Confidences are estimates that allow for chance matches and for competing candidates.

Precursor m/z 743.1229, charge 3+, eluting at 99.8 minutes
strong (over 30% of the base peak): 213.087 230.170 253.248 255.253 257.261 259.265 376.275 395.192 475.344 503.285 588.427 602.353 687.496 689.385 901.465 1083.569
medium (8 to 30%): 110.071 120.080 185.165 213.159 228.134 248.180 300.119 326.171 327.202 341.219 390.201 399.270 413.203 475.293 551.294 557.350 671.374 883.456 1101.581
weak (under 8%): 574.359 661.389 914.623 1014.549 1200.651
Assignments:
376.28  y1 +K[+229.1629]
475.34  y2 +V
588.43  y3 +I
687.50  y4 +V
914.62  y6 +NL
390.20  b2 +[+229.1629]-GC
503.29  b3 +I
602.35  b4 +V
689.39  b5 +S
901.47  b7 +PD
1014.55  b8 +L
1101.58  b9 +S
1200.65  b10 +V
671.37  b5-H2O
883.46  b7-H2O
1083.57  b9-H2O
475.29  a3
574.36  a4
661.39  a5
185.17  internal IV-CO
213.09  internal PD
213.16  internal IV
228.13  internal LN
300.12  internal SPD
326.17  internal PDL
327.20  internal VLN
341.22  internal LNL
413.20  internal SPDL
230.17  intact tag
Likeliest peptide: [+229.1629]-GCIVSPDLSVLNLVIVK[+229.1629] (90%)
Observed mass: 2226.347 Da

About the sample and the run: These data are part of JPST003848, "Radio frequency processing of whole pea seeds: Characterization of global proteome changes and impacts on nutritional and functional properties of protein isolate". The biological source of the sample is Lathyrus oleraceus subsp. oleraceus. Recorded for this sample: material: seed protein isolate. Enzymatic digestion was performed using trypsin. Run on Q Exactive.